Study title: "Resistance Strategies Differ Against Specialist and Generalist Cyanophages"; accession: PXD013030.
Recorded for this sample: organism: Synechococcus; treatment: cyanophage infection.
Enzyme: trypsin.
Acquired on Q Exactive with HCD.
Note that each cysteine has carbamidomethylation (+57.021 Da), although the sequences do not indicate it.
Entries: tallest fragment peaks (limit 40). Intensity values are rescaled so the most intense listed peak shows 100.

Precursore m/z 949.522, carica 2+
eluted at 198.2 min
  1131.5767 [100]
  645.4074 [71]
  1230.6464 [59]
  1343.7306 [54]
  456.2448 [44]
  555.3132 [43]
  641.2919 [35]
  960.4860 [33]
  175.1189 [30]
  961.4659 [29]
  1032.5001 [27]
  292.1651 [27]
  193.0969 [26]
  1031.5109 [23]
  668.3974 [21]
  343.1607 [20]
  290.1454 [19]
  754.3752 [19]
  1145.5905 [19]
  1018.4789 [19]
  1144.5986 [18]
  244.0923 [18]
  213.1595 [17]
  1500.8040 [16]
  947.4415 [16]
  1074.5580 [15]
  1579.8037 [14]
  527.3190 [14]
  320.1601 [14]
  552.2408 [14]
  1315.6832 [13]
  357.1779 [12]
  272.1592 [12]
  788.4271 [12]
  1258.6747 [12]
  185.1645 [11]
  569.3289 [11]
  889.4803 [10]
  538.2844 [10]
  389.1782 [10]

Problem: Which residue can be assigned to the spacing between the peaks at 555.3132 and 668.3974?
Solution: The interval measures 113.0842 and matches leucine or isoleucine (L/I), residue mass 113.0841.

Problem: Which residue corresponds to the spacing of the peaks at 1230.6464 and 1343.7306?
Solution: The gap comes to 113.0842. The residue that fits is leucine or isoleucine (L/I), residue mass 113.0841.

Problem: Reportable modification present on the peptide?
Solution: No reportable modification.

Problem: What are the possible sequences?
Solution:
1. VLDQVIVGNAEDPLLFR (99%)

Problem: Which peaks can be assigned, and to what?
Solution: 1131.58 (y10+), 645.41 (y5+), 1230.65 (y11+), 1343.73 (y12+), 456.24 (b4+), 555.31 (b5+), 175.12 (y1+), 668.40 (b6+), 343.16 (int DQV), 244.09 (int DQ), 213.16 (b2+), 1074.56 (y9+), 527.32 (a5+), 357.18 (int LDQ), 185.16 (a2+), 889.48 (y7+), 538.28 (b5-NH3+)

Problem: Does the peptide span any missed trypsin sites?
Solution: There are none.

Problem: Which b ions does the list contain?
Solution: b2, b4, b5 and b6.

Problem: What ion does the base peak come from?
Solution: The identity of the m/z 1131.5767 peak is y10+: the last 10 residues (GNAEDPLLFR), charge 1+.